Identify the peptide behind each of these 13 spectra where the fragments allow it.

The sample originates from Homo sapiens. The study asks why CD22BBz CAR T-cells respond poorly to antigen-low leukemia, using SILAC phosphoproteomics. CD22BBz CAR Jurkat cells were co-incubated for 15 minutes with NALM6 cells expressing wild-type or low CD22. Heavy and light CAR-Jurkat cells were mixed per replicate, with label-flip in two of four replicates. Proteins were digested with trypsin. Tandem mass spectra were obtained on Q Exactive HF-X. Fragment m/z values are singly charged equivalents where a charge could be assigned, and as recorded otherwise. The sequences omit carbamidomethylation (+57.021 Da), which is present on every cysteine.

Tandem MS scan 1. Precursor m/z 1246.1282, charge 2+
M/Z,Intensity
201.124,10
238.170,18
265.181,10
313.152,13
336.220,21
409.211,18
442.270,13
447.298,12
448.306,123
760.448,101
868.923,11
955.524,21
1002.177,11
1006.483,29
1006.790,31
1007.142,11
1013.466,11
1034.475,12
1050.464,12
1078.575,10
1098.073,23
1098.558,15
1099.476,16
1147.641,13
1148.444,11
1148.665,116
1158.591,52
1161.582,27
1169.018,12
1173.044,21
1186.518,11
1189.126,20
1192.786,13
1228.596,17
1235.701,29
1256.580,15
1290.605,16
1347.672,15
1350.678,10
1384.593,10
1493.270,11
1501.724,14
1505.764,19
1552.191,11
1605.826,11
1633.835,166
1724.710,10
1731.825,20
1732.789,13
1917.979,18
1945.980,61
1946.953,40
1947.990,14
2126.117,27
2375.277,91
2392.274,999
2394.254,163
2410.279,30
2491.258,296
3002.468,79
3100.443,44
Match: VVS[Phospho]SEGGR[Label:13C(6)]PSVDLSFQPSQPLSK[Label:2H(4)] [favoured]; else VVSS[Phospho]EGGR[Label:13C(6)]PSVDLSFQPSQPLSK[Label:2H(4)] [outside chance]
The fragments leave the site open.
From protein: Tuberin (TSC2, P49815)
Residues: 1362-1384
Peak identities, assuming the first: 238.17 is y2, 313.15 is int QPS, 448.31 is y4, 760.45 is y7, 955.52 is y18^2, 1013.47 is b19-H2O^2, 1078.58 is b21-H3PO4^2, 1098.07 is y21-H3PO4^2, 1158.59 is b12-H3PO4, 1235.70 is y11, 1256.58 is b12, 1505.76 is b15-H3PO4, 1633.84 is b16-H3PO4, 1731.83 is b16, 1945.98 is b19-H3PO4, 2126.12 is y20, 2491.26 is parent

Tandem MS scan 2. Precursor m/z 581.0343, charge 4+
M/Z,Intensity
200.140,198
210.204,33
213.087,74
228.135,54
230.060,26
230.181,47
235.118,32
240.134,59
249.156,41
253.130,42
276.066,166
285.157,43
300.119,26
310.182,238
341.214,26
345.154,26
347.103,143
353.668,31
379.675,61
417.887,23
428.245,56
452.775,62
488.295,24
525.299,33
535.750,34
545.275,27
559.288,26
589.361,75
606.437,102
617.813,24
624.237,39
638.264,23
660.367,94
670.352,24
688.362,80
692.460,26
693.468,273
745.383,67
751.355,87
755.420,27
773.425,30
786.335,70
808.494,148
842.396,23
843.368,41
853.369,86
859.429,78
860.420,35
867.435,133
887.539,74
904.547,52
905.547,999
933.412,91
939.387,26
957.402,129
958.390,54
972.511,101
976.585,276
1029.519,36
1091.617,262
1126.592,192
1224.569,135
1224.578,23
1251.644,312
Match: K[Label:2H(4)]PES[Phospho]PYGNLCDAPDSPR[Label:13C(6)]PVK[Label:2H(4)] [secure]
Mass error: -1.1 ppm
From protein: A-kinase anchor protein 11 (AKAP11, Q9UKA4)
Residues: 419-438
Peak identities: 200.14 is int NL-CO, 213.09 is int PD, 228.14 is int NL, 230.18 is b2, 276.07 is int CD, 285.16 is int GNL, 300.12 is int PDS, 341.21 is b3-H2O, 347.10 is int CDA, 417.89 is y11^3, 428.25 is b4-H3PO4, 525.30 is b5-H3PO4, 535.75 is b9^2, 545.28 is int PYGNL, 606.44 is y5, 617.81 is y11-NH3^2, 688.36 is b6-H3PO4, 693.47 is y6, 745.38 is b7-H3PO4, 786.34 is b6, 808.49 is y7, 843.37 is b7, 859.43 is b8-H3PO4, 887.54 is y8-H2O, 905.55 is y8, 939.39 is b8-H2O, 957.40 is b8, 972.51 is b9-H3PO4, 976.59 is y9, 1091.62 is y10, 1251.64 is y11

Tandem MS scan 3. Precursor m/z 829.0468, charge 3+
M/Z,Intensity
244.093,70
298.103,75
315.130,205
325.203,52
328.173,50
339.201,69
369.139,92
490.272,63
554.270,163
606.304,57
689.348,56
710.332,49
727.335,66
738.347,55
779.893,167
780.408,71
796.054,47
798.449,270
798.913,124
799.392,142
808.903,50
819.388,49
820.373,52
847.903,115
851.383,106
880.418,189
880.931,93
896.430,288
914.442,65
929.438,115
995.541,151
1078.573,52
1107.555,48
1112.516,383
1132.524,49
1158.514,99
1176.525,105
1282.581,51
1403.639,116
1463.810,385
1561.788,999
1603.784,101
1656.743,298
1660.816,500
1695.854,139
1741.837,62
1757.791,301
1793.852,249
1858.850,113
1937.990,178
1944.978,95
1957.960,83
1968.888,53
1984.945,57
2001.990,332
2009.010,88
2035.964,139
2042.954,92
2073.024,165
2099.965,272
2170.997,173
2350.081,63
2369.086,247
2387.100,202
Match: ANEAGGQVGPEAPR[Label:13C(6)]PPETS[Phospho]PEM[Oxidation]R[Label:13C(6)] [favoured]; else ANEAGGQVGPEAPR[Label:13C(6)]PPET[Phospho]SPEM[Oxidation]R[Label:13C(6)] [outside chance]
The fragments leave the site open.
From protein: EH domain-binding protein 1-like protein 1 (EHBP1L1, Q8N3D4)
Residues: 267-289
Peak identities, assuming the first: 298.10 is b3-NH3, 315.13 is b3, 328.17 is y2, 369.14 is b4-NH3, 490.27 is y4-CH4SO, 554.27 is y4, 689.35 is y12-H3PO4^2, 727.34 is b8, 738.35 is y12^2, 819.39 is y14-CH4SO^2, 851.38 is y14^2, 929.44 is y16^2, 1603.78 is y14-H3PO4, 1660.82 is y15-H3PO4, 1793.85 is y16-CH4SO, 1944.98 is y18-H3PO4, 1968.89 is y17-NH3, 2001.99 is y19-H3PO4, 2035.96 is y19-CH4SO, 2042.95 is y18, 2073.02 is y20-H3PO4, 2099.97 is y19, 2171.00 is y20, 2350.08 is y22-CH4SO

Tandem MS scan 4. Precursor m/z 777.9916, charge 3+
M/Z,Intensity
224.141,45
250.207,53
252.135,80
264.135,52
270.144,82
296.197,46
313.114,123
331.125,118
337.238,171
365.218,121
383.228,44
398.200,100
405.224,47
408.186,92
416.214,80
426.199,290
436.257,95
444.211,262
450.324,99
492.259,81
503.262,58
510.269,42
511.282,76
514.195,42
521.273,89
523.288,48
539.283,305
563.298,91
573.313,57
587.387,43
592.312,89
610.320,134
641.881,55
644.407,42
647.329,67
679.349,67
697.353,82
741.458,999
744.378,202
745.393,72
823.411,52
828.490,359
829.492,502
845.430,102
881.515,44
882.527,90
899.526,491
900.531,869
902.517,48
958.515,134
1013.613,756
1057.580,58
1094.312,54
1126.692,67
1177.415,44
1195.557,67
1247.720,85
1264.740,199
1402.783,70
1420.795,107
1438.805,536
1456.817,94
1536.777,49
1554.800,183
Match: GCDS[Phospho]PDPDTSYVLTPHTEEK[Label:2H(4)] [favoured]; else GCDSPDPDTS[Phospho]YVLTPHTEEK[Label:2H(4)] [outside chance]; else GCDSPDPDT[Phospho]SYVLTPHTEEK[Label:2H(4)] [outside chance]
The fragments leave the site open.
From protein: Myocyte-specific enhancer factor 2A (MEF2A, Q02078)
Residues: 95-114
Peak identities, assuming the first: 492.26 is y4-H2O, 510.27 is y4, 647.33 is y5, 744.38 is y6, 845.43 is y7, 958.52 is y8, 1057.58 is y9, 1094.31 is b10-H2O, 1177.42 is b11-H3PO4

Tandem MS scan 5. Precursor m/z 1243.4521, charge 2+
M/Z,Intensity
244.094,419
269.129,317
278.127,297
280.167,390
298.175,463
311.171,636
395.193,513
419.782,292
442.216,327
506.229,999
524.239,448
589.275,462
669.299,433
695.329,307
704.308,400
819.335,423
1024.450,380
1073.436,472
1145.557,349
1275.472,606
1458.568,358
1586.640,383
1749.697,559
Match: QDPVTYIS[Phospho]ET[Phospho]DEEDDFMCK[Label:2H(4)] [uncertain]; else QDPVTY[Phospho]ISET[Phospho]DEEDDFMCK[Label:2H(4)] [outside chance]; else QDPVTY[Phospho]IS[Phospho]ETDEEDDFMCK[Label:2H(4)] [outside chance]
The fragments leave the site open.
From protein: Replication factor C subunit 1 (RFC1, P35251)
Residues: 101-119
Peak identities, assuming the first: 244.09 is b2, 280.17 is int PVT-H2O, 298.18 is int PVT, 311.17 is y2, 442.22 is y3, 524.24 is b5-NH3, 589.28 is y4, 704.31 is y5, 819.34 is y6

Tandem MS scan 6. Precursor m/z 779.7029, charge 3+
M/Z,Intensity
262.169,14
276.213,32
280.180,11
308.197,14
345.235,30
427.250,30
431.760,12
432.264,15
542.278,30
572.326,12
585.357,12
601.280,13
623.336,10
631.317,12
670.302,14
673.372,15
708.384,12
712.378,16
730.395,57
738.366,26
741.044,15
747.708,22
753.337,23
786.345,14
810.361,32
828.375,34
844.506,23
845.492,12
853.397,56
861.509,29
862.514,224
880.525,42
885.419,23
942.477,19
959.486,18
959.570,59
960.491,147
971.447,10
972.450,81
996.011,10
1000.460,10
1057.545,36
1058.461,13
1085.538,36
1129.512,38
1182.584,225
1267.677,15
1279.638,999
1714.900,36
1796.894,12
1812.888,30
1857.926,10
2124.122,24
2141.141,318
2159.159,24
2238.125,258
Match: R[Label:13C(6)]LS[Phospho]SAS[Phospho]TGK[Label:2H(4)]PPLSVEDDFEK[Label:2H(4)] [uncertain]; else R[Label:13C(6)]LSS[Phospho]AS[Phospho]TGK[Label:2H(4)]PPLSVEDDFEK[Label:2H(4)] [outside chance]; else R[Label:13C(6)]LS[Phospho]SAST[Phospho]GK[Label:2H(4)]PPLSVEDDFEK[Label:2H(4)] [outside chance]
The fragments leave the site open.
Peak identities, assuming the first: 262.17 is y2-H2O, 276.21 is b2, 280.18 is y2, 308.20 is int PPL, 345.24 is b3-H3PO4, 427.25 is y3, 432.26 is b4-H3PO4, 542.28 is y4, 601.28 is b5, 631.32 is y11-H2O^2, 670.30 is b6-H3PO4, 786.35 is y6, 828.38 is b8-H3PO4, 885.42 is y7, 960.49 is b9-H3PO4, 972.45 is y8, 1057.55 is b10-H3PO4, 1058.46 is b9, 1085.54 is y9, 1182.58 is y10, 1267.68 is b12-H3PO4, 1279.64 is y11, 1812.89 is b17-H3PO4

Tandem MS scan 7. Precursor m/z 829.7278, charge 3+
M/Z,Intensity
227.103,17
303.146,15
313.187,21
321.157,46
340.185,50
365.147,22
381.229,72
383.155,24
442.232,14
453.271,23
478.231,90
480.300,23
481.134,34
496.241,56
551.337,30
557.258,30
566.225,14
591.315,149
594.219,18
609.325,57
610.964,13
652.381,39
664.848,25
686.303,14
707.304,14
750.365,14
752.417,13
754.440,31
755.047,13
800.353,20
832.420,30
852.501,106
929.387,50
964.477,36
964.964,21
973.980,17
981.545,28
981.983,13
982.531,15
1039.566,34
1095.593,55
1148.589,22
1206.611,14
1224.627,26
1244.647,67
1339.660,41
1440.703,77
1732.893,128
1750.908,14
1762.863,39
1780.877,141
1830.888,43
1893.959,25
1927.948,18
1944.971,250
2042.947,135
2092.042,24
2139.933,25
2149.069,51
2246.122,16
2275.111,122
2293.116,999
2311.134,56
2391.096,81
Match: SS[Phospho]PELLPSGVTDENEVTTAVTEK[Label:2H(4)] [favoured]; else S[Phospho]SPELLPSGVTDENEVTTAVTEK[Label:2H(4)] [outside chance]
The fragments leave the site open.
From protein: Epidermal growth factor receptor substrate 15 (EPS15, P42566)
Residues: 562-584
Peak identities, assuming the first: 340.19 is int PEL, 381.23 is y3, 383.16 is b4-H3PO4, 442.23 is int PSGVT, 453.27 is int PELL, 480.30 is y4, 481.13 is b4, 496.24 is b5-H3PO4, 551.34 is y5, 557.26 is int PSGVTD, 566.23 is a5, 594.22 is b5, 609.33 is b6-H3PO4, 652.38 is y6, 707.30 is b6, 852.50 is y8, 981.55 is y9, 1095.59 is y10, 1206.61 is y11-H2O, 1224.63 is y11, 1339.66 is y12, 1440.70 is y13, 1762.86 is y17-H2O, 1780.88 is y17, 1893.96 is y18

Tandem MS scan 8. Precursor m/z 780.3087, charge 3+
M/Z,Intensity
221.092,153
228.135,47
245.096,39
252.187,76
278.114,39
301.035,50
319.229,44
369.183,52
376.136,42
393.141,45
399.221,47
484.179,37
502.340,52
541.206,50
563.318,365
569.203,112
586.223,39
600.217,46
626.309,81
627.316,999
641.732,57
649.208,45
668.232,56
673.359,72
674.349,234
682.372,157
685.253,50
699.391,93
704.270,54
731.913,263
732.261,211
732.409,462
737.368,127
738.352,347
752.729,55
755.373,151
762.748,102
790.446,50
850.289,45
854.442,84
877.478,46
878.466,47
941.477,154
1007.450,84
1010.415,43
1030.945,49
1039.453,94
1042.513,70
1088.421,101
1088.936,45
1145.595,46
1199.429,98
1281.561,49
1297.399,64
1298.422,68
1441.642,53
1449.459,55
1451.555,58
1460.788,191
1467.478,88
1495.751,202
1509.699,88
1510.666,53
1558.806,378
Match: YGGDSDHPS[Phospho]DGETSVQPMM[Oxidation]TK[Label:2H(4)] [probable]; else YGGDSDHPS[Phospho]DGETSVQPM[Oxidation]MTK[Label:2H(4)] [outside chance]
The fragments leave the site open.
Mass error: -1.1 ppm
From protein: Microprocessor complex subunit DGCR8 (DGCR8, Q8WYQ5)
Residues: 267-287
Peak identities, assuming the first: 221.09 is b2, 228.14 is int VQ, 252.19 is y2, 278.11 is b3, 369.18 is y6-H2O^2, 376.14 is int PMM[Oxidation], 393.14 is b4, 399.22 is y3, 563.32 is y5-CH4SO, 600.22 is b12-H3PO4^2, 627.32 is y5, 649.21 is b12^2, 704.27 is a7, 732.26 is b7, 737.37 is y6-H2O, 738.35 is y6-NH3, 755.37 is y6, 790.45 is y7-CH4SO, 854.44 is y7, 877.48 is y8-CH4SO, 941.48 is y8, 1042.51 is y9, 1088.42 is y20^2, 1199.43 is b12-H3PO4, 1297.40 is b12, 1467.48 is b14-H2O, 1509.70 is y14-H3PO4

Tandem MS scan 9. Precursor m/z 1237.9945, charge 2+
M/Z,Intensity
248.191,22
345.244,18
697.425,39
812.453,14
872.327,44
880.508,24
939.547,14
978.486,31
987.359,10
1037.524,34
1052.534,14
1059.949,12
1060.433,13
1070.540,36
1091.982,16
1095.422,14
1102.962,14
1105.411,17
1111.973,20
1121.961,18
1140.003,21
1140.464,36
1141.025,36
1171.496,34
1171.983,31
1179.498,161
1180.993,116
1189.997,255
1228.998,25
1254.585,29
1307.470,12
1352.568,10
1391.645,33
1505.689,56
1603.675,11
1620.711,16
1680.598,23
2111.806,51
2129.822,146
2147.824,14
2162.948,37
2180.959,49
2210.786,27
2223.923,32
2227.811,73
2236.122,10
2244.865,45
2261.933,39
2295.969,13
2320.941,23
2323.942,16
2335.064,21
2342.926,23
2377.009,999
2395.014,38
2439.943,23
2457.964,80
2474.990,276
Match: GPSQEEEDNHS[Phospho]DEEDR[Label:13C(6)]ASEPK[Label:2H(4)] [probable]
Mass error: -0.3 ppm
From protein: Zinc finger CCCH domain-containing protein 18 (ZC3H18, Q86VM9)
Residues: 57-77
Peak identities: 248.19 is y2, 697.43 is y6, 812.45 is y7, 872.33 is b8, 1052.53 is y9-H2O, 1070.54 is y9, 1105.41 is b10-H2O, 1111.97 is y19-H3PO4^2, 1229.00 is parent-H2O^2, 1254.59 is y11-H3PO4, 1307.47 is b12-H3PO4, 1352.57 is y11, 1391.65 is y12-H3PO4, 1505.69 is y13-H3PO4, 1603.68 is y13, 1620.71 is y14-H3PO4, 1680.60 is b15-H3PO4, 2129.82 is b19-H3PO4, 2210.79 is b19-NH3, 2227.81 is b19, 2320.94 is y19, 2474.99 is parent

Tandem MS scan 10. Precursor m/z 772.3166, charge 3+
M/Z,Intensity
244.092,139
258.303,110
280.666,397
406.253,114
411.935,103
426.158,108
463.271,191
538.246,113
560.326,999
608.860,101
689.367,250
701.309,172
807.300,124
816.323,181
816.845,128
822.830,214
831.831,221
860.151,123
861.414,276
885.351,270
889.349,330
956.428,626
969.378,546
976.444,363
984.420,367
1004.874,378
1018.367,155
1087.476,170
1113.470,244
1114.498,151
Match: MR[Label:13C(6)]EDYDS[Phospho]VEQDGDEPGPQR[Label:13C(6)] [secure]
Mass error: +1.4 ppm
From protein: RNA-binding protein 8A (RBM8A, Q9Y5S9)
Residues: 50-68
Peak identities: 244.09 is int QD, 280.67 is y5^2, 406.25 is y3, 463.27 is y4, 560.33 is y5, 689.37 is y6, 701.31 is b5, 816.32 is b6, 861.41 is y8, 885.35 is b7-H3PO4, 889.35 is y15^2, 976.44 is y9, 984.42 is b8-H3PO4, 1087.48 is y10-NH3, 1113.47 is b9-H3PO4

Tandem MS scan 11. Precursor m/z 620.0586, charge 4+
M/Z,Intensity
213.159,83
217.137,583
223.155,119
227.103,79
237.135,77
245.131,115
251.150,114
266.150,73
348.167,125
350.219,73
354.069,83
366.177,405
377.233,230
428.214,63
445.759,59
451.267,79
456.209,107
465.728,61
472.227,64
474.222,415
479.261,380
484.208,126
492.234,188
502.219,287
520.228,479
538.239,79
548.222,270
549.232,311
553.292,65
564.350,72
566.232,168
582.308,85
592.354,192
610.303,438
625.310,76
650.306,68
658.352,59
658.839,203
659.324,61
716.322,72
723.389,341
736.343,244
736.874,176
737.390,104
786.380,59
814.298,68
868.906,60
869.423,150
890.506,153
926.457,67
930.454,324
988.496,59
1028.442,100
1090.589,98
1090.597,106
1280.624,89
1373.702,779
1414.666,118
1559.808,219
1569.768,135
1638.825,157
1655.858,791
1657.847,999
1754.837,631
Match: MLEVHIPSVGPEAEGPR[Label:13C(6)]QS[Phospho]PEK[Label:2H(4)] [probable]
Mass error: -0.6 ppm
From protein: Sorting nexin-22 (SNX22, Q96L94)
Residues: 1-22
Peak identities: 217.14 is a2, 245.13 is b2, 348.17 is int EVH-H2O, 350.22 is int VHI, 366.18 is int EVH, 377.23 is y3, 445.76 is y8-H3PO4^2, 472.23 is y12^3, 479.26 is int LEVH, 484.21 is int PEAEG, 582.31 is a5, 610.30 is b5, 650.31 is y11-H2O^2, 658.84 is y12-H3PO4^2, 723.39 is b6, 736.34 is y13^2, 868.91 is y16-H2O^2, 869.42 is y16-NH3^2, 890.51 is y8-H3PO4, 988.50 is y8, 1090.59 is y10-H3PO4, 1373.70 is y13-H3PO4, 1414.67 is y12, 1559.81 is y15-H3PO4, 1754.84 is y16

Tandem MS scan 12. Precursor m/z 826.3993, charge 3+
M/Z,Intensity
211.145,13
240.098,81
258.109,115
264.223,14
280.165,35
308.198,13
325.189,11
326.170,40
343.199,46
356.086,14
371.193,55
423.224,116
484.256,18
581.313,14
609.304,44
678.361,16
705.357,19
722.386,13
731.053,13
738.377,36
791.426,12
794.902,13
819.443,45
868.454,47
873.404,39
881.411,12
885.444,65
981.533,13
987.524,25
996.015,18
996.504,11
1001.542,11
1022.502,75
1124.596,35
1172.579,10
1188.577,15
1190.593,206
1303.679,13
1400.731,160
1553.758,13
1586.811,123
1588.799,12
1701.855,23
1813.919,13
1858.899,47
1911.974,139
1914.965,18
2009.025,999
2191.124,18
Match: TS[Phospho]SLPPLDWPLPAHFGQCELK[Label:2H(4)] [uncertain]; else TSS[Phospho]LPPLDWPLPAHFGQCELK[Label:2H(4)] [outside chance]; else T[Phospho]SSLPPLDWPLPAHFGQCELK[Label:2H(4)] [outside chance]
The fragments leave the site open.
From protein: Nuclear factor of activated T-cells, cytoplasmic 3 (NFATC3, Q12968)
Residues: 414-434
Peak identities, assuming the first: 211.15 is int LP, 258.11 is b3-H3PO4, 264.22 is y2, 308.20 is int LPP, 326.17 is int PLD, 356.09 is b3, 371.19 is b4-H3PO4, 423.22 is int PPLD, 609.30 is int PPLDW, 722.39 is int PLDWPL, 738.38 is y6, 885.44 is y7, 996.02 is y17-H2O^2, 996.50 is y17-NH3^2, 1022.50 is y8, 1172.58 is y10-H2O, 1188.58 is y20^2, 1190.59 is y10, 1303.68 is y11, 1400.73 is y12, 1586.81 is y13, 1911.97 is y16, 2009.03 is y17, 2191.12 is y19-H2O

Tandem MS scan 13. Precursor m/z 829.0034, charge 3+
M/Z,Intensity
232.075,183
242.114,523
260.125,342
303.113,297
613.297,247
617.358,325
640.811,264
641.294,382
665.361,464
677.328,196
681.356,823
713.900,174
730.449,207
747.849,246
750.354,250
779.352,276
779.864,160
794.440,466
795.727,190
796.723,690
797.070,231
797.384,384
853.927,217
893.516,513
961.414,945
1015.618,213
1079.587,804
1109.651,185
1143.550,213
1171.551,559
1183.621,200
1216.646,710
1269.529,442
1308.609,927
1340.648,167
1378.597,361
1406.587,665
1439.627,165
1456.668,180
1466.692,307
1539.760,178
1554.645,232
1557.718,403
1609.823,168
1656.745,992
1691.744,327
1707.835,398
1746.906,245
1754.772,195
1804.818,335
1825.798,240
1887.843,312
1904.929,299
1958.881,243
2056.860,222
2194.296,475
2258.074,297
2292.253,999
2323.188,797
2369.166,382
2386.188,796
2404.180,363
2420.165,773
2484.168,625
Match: TSAAACAVTDLS[Phospho]DDS[Phospho]DFDEK[Label:2H(4)]AK[Label:2H(4)] [favoured]
Peak identities: 242.11 is b3-H2O, 260.13 is b3, 1439.63 is y12-H3PO4, 1554.65 is y13-H3PO4, 1754.77 is y15-H3PO4, 1825.80 is y16-H3PO4, 2056.86 is y18-H3PO4